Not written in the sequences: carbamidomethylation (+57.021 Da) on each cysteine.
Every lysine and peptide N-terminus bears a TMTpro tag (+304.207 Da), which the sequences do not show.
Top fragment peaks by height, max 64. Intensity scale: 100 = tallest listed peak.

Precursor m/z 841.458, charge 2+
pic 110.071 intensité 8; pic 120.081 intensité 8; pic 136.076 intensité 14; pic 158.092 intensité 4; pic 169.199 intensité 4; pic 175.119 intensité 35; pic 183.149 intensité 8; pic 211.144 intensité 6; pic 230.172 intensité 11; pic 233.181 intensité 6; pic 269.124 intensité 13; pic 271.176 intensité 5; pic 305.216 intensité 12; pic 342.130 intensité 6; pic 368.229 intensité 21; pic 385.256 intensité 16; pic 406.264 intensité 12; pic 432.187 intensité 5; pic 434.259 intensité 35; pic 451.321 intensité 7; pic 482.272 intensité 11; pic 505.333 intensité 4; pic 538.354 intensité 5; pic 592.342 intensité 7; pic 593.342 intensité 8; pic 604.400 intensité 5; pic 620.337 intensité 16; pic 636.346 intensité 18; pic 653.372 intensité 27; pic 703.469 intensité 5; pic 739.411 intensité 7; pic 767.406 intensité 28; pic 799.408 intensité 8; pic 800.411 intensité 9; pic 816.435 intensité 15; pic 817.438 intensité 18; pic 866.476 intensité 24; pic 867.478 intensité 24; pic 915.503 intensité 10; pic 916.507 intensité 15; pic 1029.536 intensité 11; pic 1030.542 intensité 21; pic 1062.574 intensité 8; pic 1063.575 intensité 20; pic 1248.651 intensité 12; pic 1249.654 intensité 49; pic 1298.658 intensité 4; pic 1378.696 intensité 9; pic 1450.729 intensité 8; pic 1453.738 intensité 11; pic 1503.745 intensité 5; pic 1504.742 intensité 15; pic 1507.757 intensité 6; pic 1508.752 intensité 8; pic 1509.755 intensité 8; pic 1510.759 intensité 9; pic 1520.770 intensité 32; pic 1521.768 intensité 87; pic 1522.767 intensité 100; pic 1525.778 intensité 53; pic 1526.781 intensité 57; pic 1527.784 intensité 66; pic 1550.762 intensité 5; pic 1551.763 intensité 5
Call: EWFVYPGNPLR (0.99)
Mods: only the fixed ones; Theoretical neutral mass: 1680.8949 Da; Backbone bonds with an ion: 7 of 10; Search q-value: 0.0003; Source protein: Constitutive coactivator of peroxisome proliferator-activated receptor gamma (FAM120B, Q96EK7)
Interpreted peaks: 120.081 Imm-F, 136.076 Imm-Y, 158.092 y1-NH3+, 175.119 y1+, 269.124 PGN internal, 271.176 y2-NH3+, 305.216 cleaved tag, 368.229 y3-NH3+, 385.256 y3+, 406.264 a1+, 432.187 YPGN internal, 434.259 b1+, 482.272 y4-NH3+, 592.342 a2+, 620.337 b2+, 636.346 y6-NH3+, 653.372 y6+, 739.411 a3+, 767.406 b3+, 799.408 y7-NH3+, 816.435 y7+, 866.476 b4+, 867.478 b4+ isotope, 915.503 y8+, 1029.536 b5+, 1062.574 y9+, 1248.651 y10+

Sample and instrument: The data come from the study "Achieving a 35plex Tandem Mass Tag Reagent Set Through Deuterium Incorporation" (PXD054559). The sample under study is from Homo sapiens. The sample: material: cells. Digestion enzyme: trypsin. Fragmentation technique: HCD.